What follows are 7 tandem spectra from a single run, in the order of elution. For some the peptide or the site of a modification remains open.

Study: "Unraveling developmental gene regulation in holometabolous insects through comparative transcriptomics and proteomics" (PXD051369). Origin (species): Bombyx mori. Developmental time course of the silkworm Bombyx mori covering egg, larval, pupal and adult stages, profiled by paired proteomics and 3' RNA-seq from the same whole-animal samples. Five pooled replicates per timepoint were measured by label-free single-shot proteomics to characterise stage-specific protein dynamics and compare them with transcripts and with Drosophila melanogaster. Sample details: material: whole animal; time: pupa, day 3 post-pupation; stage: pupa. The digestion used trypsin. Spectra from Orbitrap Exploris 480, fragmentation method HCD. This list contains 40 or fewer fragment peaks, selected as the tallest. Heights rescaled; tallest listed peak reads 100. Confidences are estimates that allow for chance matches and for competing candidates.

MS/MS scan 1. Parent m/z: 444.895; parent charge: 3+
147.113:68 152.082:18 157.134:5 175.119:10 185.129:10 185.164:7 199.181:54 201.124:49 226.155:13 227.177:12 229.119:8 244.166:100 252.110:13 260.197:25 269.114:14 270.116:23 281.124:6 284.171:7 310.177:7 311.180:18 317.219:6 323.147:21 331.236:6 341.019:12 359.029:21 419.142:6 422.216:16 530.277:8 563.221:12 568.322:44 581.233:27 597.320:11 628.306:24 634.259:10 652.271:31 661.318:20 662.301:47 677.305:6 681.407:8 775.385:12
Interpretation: (ac)-HTQGDALGGHAVK
Estimated confidence: likely
Fragment assignments: y1 at 147.113 | a1 at 152.082 | internal GGH at 252.110 | b2 at 281.124 | y3 at 317.219 | internal GGHA at 323.147 | b5-H2O at 563.221 | y6 at 568.322 | b5 at 581.233 | b6-H2O at 634.259 | b6 at 652.271 | y7 at 681.407

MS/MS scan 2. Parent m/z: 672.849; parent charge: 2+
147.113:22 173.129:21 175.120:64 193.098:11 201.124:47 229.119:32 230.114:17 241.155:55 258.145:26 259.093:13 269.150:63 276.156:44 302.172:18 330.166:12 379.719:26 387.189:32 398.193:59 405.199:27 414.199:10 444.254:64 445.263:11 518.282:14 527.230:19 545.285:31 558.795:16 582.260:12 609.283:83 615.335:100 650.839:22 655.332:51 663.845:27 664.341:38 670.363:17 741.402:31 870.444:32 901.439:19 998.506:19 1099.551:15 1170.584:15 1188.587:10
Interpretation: DLTQEASRPATR
Estimated confidence: confident
Fragment assignments: y1 at 175.120 | a2 at 201.124 | b2 at 229.119 | internal TQ at 230.114 | a3 at 302.172 | b3 at 330.166 | y7++ at 379.719 | y4 at 444.254 | y10++ at 558.795 | y11++ at 615.335 | precursor-H2O++ at 663.845 | precursor-NH3++ at 664.341 | y6-NH3 at 670.363 | y7-NH3 at 741.402 | y8-NH3 at 870.444 | b8 at 901.439 | y10-NH3 at 1099.551 | b11 at 1170.584

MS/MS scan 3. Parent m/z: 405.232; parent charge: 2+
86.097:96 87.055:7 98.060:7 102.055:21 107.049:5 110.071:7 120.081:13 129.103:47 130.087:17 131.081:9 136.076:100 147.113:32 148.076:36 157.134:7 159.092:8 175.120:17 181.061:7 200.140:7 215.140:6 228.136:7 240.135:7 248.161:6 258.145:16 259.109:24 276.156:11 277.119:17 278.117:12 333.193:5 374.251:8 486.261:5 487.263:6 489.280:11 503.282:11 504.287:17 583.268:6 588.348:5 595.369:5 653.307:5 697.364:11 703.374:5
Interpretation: YNVAITK picked at isotope +1
Estimated confidence: possible
Fragment assignments: Imm-L/I at 86.097 | Imm-N at 87.055 | y1-H2O at 129.103 | y1-NH3 at 130.087 | Imm-Y at 136.076 | y1 at 147.113 | internal IT at 215.140 | y2 at 248.161 | b2 at 278.117

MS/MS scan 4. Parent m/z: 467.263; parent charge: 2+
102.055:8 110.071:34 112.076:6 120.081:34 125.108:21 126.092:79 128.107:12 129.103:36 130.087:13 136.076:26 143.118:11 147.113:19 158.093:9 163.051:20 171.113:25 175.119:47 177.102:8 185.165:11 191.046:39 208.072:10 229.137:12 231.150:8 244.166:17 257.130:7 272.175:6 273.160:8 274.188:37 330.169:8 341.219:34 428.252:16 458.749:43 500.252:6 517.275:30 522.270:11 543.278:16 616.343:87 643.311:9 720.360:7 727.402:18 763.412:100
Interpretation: (ac)-KFVNEVR
Estimated confidence: probable
Fragment assignments: Imm-E at 102.055 | Imm-F at 120.081 | a1 at 143.118 | y1-NH3 at 158.093 | b1 at 171.113 | y1 at 175.119 | y2 at 274.188 | precursor-NH3++ at 458.749 | y4-NH3 at 500.252 | y4 at 517.275 | y5 at 616.343 | b5-NH3 at 643.311 | y6 at 763.412

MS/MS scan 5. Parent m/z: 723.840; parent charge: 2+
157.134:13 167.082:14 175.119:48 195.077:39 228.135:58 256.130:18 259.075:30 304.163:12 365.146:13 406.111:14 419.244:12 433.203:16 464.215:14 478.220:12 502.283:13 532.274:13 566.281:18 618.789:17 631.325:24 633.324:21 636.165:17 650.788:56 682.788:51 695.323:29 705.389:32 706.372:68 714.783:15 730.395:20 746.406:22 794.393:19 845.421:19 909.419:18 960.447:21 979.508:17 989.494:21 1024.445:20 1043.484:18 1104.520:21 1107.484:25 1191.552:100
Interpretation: (ac)-NVSDNELTVEER
Estimated confidence: probable
Fragment assignments: y1 at 175.119 | a2 at 228.135 | b2 at 256.130 | y2 at 304.163 | y3 at 433.203 | y4 at 532.274 | y5 at 633.324 | y6 at 746.406 | y8 at 989.494 | y9 at 1104.520 | y10 at 1191.552

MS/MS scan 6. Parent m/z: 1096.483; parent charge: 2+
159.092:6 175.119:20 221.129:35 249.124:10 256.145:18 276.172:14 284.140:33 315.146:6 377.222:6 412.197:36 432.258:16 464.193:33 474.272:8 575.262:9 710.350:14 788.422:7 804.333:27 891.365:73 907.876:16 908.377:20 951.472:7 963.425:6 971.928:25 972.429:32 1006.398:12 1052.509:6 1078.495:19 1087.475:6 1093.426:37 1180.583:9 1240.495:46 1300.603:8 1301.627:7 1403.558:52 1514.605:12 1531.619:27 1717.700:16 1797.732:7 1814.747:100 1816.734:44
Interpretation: TFKPWQYFSDSPQDC(cam)ER picked at isotope +1
Estimated confidence: confident
Fragment assignments: Imm-W at 159.092 | y1 at 175.119 | a2 at 221.129 | b2 at 249.124 | internal PW-CO at 256.145 | internal FK at 276.172 | internal PW at 284.140 | internal WQ at 315.146 | b3 at 377.222 | internal PWQ at 412.197 | y3 at 464.193 | b4 at 474.272 | internal PWQY at 575.262 | y6 at 804.333 | y7 at 891.365 | y14++ at 907.876 | y14++ M+1 at 908.377 | b7 at 951.472 | y15++ at 971.928 | y15++ M+1 at 972.429 | y8 at 1006.398 | precursor-NH3++ at 1087.475 | y9 at 1093.426 | y10 at 1240.495 | b10 at 1300.603 | y11 at 1403.558 | y12 at 1531.619 | y13 at 1717.700 | y14-NH3 at 1797.732 | y14 at 1814.747

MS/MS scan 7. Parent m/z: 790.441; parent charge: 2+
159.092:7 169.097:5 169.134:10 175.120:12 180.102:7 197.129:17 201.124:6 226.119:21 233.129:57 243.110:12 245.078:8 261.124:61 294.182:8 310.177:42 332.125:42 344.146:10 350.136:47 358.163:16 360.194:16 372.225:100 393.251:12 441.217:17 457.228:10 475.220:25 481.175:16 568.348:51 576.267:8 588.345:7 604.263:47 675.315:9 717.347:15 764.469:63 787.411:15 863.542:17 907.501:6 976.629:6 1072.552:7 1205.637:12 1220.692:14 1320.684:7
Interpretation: (ac)-AFVDELVPVPVPQK
Estimated confidence: probable
Fragment assignments: internal VP-CO at 169.134 | internal VP at 197.129 | internal PQ at 226.119 | a2 at 233.129 | internal DE at 245.078 | b2 at 261.124 | internal PVP at 294.182 | internal VDE at 344.146 | internal DEL at 358.163 | b3 at 360.194 | y3 at 372.225 | internal VPVP at 393.251 | internal VDEL at 457.228 | b4 at 475.220 | y5 at 568.348 | a5 at 576.267 | b5 at 604.263 | b6 at 717.347 | y7 at 764.469 | y8 at 863.542 | y9 at 976.629 | y11 at 1220.692